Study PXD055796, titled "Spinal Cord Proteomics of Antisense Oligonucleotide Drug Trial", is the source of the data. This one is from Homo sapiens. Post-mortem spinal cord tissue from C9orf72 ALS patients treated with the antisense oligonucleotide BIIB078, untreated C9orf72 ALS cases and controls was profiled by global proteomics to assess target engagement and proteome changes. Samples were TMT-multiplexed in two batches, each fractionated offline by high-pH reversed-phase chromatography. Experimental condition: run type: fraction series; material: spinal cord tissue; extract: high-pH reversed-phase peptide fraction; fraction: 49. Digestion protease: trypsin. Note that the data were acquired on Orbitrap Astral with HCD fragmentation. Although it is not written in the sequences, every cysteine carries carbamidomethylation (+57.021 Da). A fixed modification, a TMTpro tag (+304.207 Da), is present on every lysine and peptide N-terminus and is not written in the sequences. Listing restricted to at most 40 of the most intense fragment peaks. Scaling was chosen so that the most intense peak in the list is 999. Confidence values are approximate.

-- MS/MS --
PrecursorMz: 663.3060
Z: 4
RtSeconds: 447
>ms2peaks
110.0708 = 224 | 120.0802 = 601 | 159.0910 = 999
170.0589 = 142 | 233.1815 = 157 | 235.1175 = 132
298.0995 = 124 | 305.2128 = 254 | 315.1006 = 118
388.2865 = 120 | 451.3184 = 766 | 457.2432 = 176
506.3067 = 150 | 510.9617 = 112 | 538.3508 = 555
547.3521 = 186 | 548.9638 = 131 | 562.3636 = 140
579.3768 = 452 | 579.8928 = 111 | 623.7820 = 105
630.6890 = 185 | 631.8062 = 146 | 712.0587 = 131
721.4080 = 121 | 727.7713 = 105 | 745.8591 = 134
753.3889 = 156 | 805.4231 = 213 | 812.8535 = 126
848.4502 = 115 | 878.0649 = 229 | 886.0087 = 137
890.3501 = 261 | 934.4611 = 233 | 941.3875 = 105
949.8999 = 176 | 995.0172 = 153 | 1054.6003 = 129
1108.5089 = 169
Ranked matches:
1. IEGDEEMHCSDDGFWSK (probable, 90%)
Modified residues: only the fixed ones
Elemental formula: C101[13C]14H170N24[15N]4O39S2
Theoretical neutral mass: 2649.1972 Da
Explained intensity: 45%
Backbone bonds with an ion: 4 of 16
From protein: Complement factor H (CFH, P08603)
Residues: 184-200
Order not fixed by the main ion series: I1-M7, H8-G13, F14-W15
Marked peaks:
ion	m/z
H immonium	110.07
F immonium	120.08
W immonium	159.09
internal HC	298.10
cleaved tag	305.21
y1	451.32
y2	538.35
b13++	890.35
b7	1108.51